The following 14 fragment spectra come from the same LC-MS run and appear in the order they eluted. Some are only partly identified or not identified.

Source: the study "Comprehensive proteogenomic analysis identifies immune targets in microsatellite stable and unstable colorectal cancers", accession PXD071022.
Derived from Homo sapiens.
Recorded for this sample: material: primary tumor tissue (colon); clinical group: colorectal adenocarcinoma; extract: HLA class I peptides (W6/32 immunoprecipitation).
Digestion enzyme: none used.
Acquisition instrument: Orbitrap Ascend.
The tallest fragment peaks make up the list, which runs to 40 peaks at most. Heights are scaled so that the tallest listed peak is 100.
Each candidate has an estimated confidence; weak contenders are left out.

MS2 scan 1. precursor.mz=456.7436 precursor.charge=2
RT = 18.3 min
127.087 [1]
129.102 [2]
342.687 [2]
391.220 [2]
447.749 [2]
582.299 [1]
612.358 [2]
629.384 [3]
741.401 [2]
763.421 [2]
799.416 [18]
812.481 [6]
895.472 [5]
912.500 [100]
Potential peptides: {"VEHASEKL": "low"}
Peak assignments:
ion	m/z
y6 2+	342.69

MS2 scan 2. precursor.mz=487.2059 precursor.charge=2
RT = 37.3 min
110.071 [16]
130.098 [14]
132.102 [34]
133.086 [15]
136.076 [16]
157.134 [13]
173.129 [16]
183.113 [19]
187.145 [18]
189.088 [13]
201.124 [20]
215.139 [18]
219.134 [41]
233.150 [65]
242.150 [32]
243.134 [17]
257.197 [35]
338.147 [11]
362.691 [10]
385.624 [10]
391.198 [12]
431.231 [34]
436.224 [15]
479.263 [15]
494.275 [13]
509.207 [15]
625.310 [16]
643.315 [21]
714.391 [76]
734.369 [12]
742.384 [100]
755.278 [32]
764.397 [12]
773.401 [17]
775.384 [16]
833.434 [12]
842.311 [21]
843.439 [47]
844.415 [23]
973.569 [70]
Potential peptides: {"AEHGGGMDSL": "high"}
Mods: none
Theoretical neutral mass: 972.3971 Da
Mass error: +0.2 ppm
Matched intensity: 19%
Bonds covered: 4 of 9
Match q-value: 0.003
Species: Homo sapiens
Peak assignments:
ion	m/z
immonium H	110.07
y1	132.10
y2-H2O	201.12
y2	219.13
b3	338.15
b6	509.21
b8	755.28
b9	842.31

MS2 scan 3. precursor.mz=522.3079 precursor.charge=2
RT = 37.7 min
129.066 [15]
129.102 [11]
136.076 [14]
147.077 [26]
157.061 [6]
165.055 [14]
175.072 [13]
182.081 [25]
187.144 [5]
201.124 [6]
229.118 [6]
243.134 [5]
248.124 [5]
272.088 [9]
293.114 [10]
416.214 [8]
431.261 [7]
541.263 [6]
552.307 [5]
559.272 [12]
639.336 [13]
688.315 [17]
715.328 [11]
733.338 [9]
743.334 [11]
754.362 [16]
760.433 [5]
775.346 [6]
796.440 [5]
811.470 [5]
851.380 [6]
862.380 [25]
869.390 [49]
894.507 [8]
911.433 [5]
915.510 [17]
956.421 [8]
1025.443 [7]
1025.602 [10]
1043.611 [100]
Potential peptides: {"KPQSKELTL": "low"}
Peak assignments:
ion	m/z
b5-NH3	552.31
b7	811.47
b8-H2O	894.51
y8	915.51
p	1043.61
Probable co-eluting peptide: SSDDSKLEY/2 at m/z 522.23, with b2 175.07, y1 182.08, y5 639.34, b7 733.34, y6 754.36, b8 862.38, y7 869.39, y8 956.42

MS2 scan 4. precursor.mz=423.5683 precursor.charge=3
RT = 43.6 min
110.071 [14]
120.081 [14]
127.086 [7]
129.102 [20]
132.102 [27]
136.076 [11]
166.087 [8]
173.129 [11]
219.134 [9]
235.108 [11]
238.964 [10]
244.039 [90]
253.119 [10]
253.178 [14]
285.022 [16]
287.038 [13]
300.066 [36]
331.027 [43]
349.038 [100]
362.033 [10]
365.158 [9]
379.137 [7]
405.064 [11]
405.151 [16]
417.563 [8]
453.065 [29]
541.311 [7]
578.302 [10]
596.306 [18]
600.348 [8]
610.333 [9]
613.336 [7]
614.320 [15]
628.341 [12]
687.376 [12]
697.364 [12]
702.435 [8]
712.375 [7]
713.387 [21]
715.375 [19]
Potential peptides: no reliable match

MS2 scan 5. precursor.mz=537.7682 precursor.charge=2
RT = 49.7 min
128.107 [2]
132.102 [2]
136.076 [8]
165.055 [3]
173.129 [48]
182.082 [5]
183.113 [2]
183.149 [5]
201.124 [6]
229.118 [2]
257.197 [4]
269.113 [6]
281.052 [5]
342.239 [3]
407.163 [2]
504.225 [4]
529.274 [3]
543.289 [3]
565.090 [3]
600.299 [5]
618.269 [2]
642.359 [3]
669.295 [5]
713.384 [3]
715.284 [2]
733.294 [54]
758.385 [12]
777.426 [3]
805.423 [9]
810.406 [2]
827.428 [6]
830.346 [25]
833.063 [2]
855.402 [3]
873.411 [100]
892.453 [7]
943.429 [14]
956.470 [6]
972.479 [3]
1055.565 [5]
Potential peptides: {"REAM(+15.99)NDPLL": "high"}
Mods: oxidation on M4
Theoretical neutral mass: 1073.5175 Da
Mass error: +4.0 ppm
Matched intensity: 29%
Bonds covered: 5 of 8
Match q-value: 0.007
Species: Homo sapiens
Peak assignments:
ion	m/z
y1	132.10
y3	342.24
b7-NH3 2+	407.16
b4	504.23
b5	618.27
b6-CH4SO	669.30
b6-H2O	715.28
b6	733.29
b7	830.35
b8	943.43
Probable co-eluting peptide: TVDARVYSY/2 at m/z 537.27, with y1 182.08, b2 201.12, y2 269.11, b5 543.29, b6 642.36, y6 758.39, b7 805.42, y7 873.41, b8 892.45, y8 972.48

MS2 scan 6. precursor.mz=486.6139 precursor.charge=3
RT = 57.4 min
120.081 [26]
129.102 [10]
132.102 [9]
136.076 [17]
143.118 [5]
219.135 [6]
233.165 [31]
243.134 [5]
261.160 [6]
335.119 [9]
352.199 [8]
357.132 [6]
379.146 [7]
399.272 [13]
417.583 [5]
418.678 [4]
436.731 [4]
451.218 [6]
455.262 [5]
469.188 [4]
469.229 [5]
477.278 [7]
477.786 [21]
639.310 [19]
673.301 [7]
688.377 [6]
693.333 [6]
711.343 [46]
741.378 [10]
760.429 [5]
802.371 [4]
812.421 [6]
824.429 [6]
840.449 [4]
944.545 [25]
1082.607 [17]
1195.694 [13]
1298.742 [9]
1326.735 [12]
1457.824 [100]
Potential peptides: unknown

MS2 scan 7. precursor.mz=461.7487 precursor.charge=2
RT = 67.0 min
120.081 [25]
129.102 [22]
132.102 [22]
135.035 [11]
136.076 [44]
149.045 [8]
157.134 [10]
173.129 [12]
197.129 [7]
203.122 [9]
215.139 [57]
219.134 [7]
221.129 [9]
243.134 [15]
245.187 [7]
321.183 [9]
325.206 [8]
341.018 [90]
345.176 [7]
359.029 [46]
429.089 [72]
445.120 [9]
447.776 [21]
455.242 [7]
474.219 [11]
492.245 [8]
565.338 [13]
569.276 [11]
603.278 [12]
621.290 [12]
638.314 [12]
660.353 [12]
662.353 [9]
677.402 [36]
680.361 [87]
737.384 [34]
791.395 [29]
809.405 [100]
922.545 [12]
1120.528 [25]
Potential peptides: {"IEDKTFGL": "high"}
Mods: none
Theoretical neutral mass: 921.4807 Da
Mass error: +2.3 ppm
Matched intensity: 40%
Bonds covered: 4 of 7
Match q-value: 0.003
Species: Homo sapiens
Peak assignments:
ion	m/z
immonium F	120.08
y1	132.10
a2	215.14
b2	243.13
internal DKT	345.18
internal EDKT	474.22
internal DKTF	492.25
y5	565.34
y6-H2O	662.35
y6	680.36
b7	791.40
y7	809.41

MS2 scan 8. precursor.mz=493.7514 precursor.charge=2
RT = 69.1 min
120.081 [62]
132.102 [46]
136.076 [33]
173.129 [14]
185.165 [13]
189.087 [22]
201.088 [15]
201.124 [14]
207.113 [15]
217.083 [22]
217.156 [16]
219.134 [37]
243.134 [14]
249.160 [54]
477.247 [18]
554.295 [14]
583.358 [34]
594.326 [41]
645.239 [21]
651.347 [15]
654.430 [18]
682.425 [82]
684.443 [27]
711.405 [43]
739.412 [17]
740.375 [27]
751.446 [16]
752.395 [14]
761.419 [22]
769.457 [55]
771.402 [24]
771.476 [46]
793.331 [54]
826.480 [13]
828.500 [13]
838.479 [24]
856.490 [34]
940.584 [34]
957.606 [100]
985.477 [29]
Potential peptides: {"FSTPHGLEV": "high"}
Mods: none
Theoretical neutral mass: 985.4869 Da
Mass error: +1.4 ppm
Matched intensity: 12%
Bonds covered: 4 of 8
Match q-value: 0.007
Peak assignments:
ion	m/z
immonium F	120.08
a2	207.11
y5	554.30
y6	651.35
b7	740.38
y7	752.40

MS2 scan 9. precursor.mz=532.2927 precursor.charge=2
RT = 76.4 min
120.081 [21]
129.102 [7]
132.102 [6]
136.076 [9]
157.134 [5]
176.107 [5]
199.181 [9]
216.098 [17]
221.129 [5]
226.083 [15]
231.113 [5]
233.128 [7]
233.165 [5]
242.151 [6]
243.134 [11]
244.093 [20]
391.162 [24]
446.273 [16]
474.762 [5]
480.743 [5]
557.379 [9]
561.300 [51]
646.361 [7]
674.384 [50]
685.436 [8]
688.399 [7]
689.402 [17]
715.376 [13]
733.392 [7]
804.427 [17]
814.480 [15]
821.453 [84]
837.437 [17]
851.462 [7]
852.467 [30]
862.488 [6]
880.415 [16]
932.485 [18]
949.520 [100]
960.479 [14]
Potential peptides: {"KEFQLSAQL": "high"}
Mods: none
Theoretical neutral mass: 1062.5710 Da
Mass error: -0.1 ppm
Matched intensity: 15%
Bonds covered: 4 of 8
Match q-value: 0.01
Species: Homo sapiens
Peak assignments:
ion	m/z
immonium F	120.08
y1	132.10
y2-H2O	242.15
y2-NH3	243.13
b5	646.36
b6-H2O	715.38
b6	733.39
b7	804.43
b8	932.49
Probable co-eluting peptide: NEFIDASRL/2 at m/z 532.77, with b2 244.09, b3 391.16, y4 446.27, y5 561.30, y6 674.38, y7 821.45

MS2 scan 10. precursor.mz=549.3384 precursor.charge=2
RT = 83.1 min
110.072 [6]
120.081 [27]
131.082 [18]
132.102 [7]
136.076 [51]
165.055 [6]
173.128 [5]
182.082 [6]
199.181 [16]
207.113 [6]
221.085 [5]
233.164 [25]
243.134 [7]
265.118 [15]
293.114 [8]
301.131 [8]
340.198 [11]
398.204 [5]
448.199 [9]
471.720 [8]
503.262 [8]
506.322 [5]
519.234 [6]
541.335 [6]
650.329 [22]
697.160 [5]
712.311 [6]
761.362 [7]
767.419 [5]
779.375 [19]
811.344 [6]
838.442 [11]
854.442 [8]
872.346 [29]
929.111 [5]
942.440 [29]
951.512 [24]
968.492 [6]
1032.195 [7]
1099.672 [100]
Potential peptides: unidentified

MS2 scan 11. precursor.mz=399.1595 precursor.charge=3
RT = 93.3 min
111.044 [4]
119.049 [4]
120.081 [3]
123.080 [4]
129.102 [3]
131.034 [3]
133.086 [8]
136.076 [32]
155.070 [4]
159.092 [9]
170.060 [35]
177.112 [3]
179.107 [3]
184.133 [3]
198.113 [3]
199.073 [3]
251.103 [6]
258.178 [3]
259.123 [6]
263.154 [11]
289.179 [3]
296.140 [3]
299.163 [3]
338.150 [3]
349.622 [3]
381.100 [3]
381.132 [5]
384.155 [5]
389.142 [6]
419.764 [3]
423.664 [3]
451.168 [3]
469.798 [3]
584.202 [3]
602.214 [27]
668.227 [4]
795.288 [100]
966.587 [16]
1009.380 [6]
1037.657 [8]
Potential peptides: not identified

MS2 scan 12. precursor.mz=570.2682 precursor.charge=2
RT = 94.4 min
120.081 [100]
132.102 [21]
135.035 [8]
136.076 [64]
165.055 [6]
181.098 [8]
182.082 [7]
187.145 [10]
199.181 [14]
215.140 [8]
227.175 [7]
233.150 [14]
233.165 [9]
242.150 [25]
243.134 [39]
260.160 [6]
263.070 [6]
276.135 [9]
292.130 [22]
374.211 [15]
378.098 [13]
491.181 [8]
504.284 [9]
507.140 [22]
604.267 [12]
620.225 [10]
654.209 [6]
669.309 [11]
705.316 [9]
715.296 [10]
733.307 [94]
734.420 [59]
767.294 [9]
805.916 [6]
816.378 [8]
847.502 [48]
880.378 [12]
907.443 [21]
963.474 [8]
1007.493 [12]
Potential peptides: {"IIM(+15.99)DDEFQL": "very high"}
Mods: oxidation on M3
Theoretical neutral mass: 1138.5216 Da
Mass error: +0.2 ppm
Matched intensity: 56%
Bonds covered: 6 of 8
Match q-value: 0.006
Species: Homo sapiens
Peak assignments:
ion	m/z
immonium F	120.08
y1	132.10
a2	199.18
b2	227.18
y2-H2O	242.15
y2-NH3	243.13
y2	260.16
internal M(+15.99)D	263.07
internal FQ	276.14
b3	374.21
internal M(+15.99)DD	378.10
internal IM(+15.99)DD	491.18
internal M(+15.99)DDE	507.14
b5	604.27
b6-CH4SO	669.31
a6	705.32
b6-H2O	715.30
b6	733.31
b7-CH4SO	816.38
b7	880.38

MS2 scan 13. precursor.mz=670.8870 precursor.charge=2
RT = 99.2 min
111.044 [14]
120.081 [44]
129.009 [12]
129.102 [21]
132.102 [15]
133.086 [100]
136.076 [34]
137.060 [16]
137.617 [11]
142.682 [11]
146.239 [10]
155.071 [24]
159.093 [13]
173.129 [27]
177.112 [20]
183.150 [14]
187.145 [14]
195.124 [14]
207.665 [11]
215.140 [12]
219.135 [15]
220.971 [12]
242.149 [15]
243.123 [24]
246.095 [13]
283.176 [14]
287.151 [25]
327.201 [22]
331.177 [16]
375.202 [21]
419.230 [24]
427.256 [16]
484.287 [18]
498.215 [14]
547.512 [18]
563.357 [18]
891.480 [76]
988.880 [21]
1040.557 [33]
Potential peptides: no reliable match

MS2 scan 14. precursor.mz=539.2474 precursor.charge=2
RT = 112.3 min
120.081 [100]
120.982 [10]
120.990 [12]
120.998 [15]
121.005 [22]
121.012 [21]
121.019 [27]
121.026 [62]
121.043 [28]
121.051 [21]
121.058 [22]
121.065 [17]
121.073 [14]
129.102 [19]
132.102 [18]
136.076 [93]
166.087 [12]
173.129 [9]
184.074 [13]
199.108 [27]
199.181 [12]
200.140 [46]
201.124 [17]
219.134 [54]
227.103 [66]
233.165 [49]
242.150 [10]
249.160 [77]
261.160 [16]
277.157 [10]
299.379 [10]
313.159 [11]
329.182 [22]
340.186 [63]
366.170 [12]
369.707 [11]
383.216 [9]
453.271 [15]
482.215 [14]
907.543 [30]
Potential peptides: unassigned